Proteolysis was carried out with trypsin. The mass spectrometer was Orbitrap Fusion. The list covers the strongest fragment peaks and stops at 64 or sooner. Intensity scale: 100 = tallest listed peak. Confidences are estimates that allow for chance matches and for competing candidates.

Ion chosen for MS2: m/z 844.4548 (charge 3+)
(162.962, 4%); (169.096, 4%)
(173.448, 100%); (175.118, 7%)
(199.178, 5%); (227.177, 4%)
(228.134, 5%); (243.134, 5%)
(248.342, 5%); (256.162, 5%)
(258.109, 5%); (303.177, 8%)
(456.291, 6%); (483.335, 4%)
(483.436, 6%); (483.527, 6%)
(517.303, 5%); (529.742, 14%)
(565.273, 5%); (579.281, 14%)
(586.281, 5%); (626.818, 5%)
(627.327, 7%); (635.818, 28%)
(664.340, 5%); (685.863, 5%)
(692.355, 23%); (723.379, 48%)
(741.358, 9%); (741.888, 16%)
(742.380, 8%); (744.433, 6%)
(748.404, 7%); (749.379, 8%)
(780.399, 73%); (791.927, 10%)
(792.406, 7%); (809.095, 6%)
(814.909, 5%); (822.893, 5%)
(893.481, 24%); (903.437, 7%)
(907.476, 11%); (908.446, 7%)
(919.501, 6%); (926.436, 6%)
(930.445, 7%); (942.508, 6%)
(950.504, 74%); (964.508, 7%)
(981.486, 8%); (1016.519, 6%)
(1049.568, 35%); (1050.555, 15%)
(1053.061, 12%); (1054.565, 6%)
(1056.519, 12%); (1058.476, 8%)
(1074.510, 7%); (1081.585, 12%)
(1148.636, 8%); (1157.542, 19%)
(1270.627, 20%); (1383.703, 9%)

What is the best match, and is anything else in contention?
AADKIQNDSDVLLVVGIGGSYLGAR - 0.99

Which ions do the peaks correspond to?
y10	950.504
y8	780.399
y7	723.379
y11	1049.568
b12++	635.818
y9	893.481
b13++	692.355
b12	1270.627
b11	1157.542
b14++	741.888
b11++	579.281
b10++	529.742
b13	1383.703
b10	1058.476
y12	1148.636
y3	303.177
y1	175.118
b9-NH3	926.436
int GIG	228.134
b3	258.109
b12-H2O++	626.818
int LL-CO	199.178
int LL	227.177